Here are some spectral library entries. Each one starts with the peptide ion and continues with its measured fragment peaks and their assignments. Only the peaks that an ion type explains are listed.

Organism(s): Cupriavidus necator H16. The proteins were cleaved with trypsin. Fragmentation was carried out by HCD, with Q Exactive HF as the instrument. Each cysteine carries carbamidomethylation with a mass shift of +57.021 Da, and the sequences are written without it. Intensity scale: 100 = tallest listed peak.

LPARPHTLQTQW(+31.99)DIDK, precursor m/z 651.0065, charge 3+
147.113 31 y1
183.149 10 a2
211.145 10 b2
262.140 37 y2
325.199 11 internal-PAR
336.700 14 b6^2+
375.223 21 y3
378.219 33 b7-H2O^2+
387.225 65 b7^2+
434.761 14 b8-H2O^2+
443.767 13 b8^2+
490.251 14 y4
507.796 24 b9^2+
559.311 11 internal-PARPH
577.308 15 internal-PHTLQ
613.311 69 y15^3+
645.002 41 parent-H2O^3+
672.395 34 b6
708.319 17 y5
773.445 17 b7
780.391 12 b13-NH3^2+
788.894 22 b13^2+
836.378 12 y6
862.430 13 y14-NH3^2+
870.937 24 y14^2+
886.531 15 b8
902.949 14 b15^2+
910.458 17 y15-H2O^2+
910.960 36 y15-H2O^2+ isotope
919.464 100 y15^2+
937.427 69 y7
1047.476 13 y8-H2O
1048.459 32 y8-NH3
1065.486 41 y8
1178.568 19 y9
Certainty: probable, 90%